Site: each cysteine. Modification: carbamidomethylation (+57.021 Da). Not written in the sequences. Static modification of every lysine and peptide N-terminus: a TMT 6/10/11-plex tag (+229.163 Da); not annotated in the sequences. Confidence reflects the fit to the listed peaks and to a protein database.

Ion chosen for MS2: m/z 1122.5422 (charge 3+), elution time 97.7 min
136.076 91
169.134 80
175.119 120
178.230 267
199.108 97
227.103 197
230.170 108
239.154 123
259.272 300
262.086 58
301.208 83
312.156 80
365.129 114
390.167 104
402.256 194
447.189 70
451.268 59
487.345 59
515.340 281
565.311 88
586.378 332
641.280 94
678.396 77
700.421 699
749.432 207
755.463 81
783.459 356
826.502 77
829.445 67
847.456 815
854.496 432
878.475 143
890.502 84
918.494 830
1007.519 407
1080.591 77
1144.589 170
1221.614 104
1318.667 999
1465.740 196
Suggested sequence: ATIANM[Oxidation]APEYGATCGFFPVDEEALNYLR
Chance of being right: 99%
Next best: none in contention
Error: +3.0 ppm; Matched intensity: 89%; Cleavages seen: 18 of 27; Observed mass: 3364.605 Da; Order taken from the database: P8-E9, Y10-F16, V19-D20, Y26-L27
Explained peaks:
m/z 136.076: imm Y
m/z 175.119: y1
m/z 199.108: PE-CO internal
m/z 227.103: PE internal
m/z 230.170: intact tag
m/z 262.086: NM[Oxidation] internal
m/z 301.208: b1
m/z 312.156: PVD internal
m/z 365.129: CGF internal
m/z 390.167: PEY internal
m/z 402.256: b2
m/z 447.189: PEYG internal
m/z 451.268: y3
m/z 487.345: a3
m/z 515.340: b3
m/z 565.311: y4
m/z 586.378: b4
m/z 641.280: PVDEEA internal
m/z 678.396: y5
m/z 700.421: b5
m/z 749.432: y6
m/z 783.459: b6-CH4SO
m/z 829.445: b6-H2O
m/z 847.456: b6
m/z 854.496: b7-CH4SO
m/z 878.475: y7
m/z 890.502: a7
m/z 918.494: b7
m/z 1007.519: y8
m/z 1080.591: b9-CH4SO
m/z 1144.589: b9
m/z 1221.614: y10
m/z 1318.667: y11
m/z 1465.740: y12

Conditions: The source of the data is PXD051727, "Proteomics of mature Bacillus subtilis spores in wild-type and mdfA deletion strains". Organism of origin: Bacillus subtilis PY79. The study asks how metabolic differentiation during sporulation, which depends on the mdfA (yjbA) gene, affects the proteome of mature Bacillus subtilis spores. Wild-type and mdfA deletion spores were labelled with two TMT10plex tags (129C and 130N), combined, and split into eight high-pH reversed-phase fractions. Sample conditions: strain: PY79; material: mature spores; extract: high pH reversed-phase peptide fraction; fraction: 4. Proteins were cut into peptides with trypsin. Spectrometer: Orbitrap Fusion.